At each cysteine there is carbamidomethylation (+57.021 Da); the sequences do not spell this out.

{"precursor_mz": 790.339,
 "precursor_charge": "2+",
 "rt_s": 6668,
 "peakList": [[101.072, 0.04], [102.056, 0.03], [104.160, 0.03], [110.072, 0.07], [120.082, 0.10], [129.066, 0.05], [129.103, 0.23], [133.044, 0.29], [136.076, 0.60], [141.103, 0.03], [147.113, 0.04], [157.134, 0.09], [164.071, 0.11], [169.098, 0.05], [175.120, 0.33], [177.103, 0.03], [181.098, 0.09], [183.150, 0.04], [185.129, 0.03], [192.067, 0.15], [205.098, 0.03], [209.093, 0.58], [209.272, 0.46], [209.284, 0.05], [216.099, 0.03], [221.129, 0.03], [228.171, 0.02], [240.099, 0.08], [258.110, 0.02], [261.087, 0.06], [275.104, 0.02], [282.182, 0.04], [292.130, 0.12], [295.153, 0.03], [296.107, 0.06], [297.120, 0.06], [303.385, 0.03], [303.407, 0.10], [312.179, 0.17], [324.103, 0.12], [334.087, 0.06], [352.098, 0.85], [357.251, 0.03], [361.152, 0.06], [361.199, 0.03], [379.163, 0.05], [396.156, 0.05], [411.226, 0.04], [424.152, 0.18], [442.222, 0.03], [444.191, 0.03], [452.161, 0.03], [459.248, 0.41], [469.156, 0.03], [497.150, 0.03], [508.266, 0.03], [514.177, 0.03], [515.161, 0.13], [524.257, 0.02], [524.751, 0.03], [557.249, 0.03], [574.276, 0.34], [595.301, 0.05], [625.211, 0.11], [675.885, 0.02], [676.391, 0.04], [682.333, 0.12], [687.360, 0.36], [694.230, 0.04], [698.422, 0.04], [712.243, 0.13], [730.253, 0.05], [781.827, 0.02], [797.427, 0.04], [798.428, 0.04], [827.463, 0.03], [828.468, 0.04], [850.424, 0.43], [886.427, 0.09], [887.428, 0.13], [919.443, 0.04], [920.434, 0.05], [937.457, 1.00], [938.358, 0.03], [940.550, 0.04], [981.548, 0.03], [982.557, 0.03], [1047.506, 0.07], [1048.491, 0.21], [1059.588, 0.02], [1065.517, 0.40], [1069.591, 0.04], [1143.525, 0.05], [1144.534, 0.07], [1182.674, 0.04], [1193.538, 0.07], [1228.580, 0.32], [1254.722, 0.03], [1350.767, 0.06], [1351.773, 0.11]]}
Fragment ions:
* 175.120 = y1 +R
* 312.179 = y2 +H
* 459.248 = y3 +F
* 574.276 = y4 +D
* 687.360 = y5 +I
* 850.424 = y6 +Y
* 937.457 = y7 +S
* 1065.517 = y8 +Q
* 1228.580 = y9 +Y
* 192.067 = b1 +[Formyl]-Y
* 352.098 = b2 +C
* 515.161 = b3 +Y
* 730.253 = b5 +QS
* 295.153 = y2-NH3
* 442.222 = y3-NH3
* 557.249 = y4-NH3
* 919.443 = y7-H2O
* 920.434 = y7-NH3
* 1047.506 = y8-H2O
* 1048.491 = y8-NH3
* 524.257 = y8-H2O^2
* 524.751 = y8-NH3^2
* 334.087 = b2-H2O
* 497.150 = b3-H2O
* 625.211 = b4-H2O
* 712.243 = b5-H2O
* 164.071 = a1
* 324.103 = a2
* 781.827 = p-NH3^2
* 216.099 = internal-QS
* 292.130 = internal-YQ
* 361.152 = internal-YQS-H2O
* 379.163 = internal-YQS
* 452.161 = internal-CYQ
* 101.072 = immonium Q
* 110.072 = immonium H
* 120.082 = immonium F
* 133.044 = immonium C(cam)
* 136.076 = immonium Y
What it could be: {"[Formyl]-YCYQSYIDFHR": "90%"}
Modified residues: formylation on the N-terminus | Formula: C72H94N18O21S | Share of listed intensity explained: 64% | Bond coverage: 10 of 10 | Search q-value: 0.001

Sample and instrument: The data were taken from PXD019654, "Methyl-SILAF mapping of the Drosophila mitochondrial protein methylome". The sample was taken from Drosophila melanogaster. Cleavage enzyme: trypsin. The peptide ions were fragmented by HCD.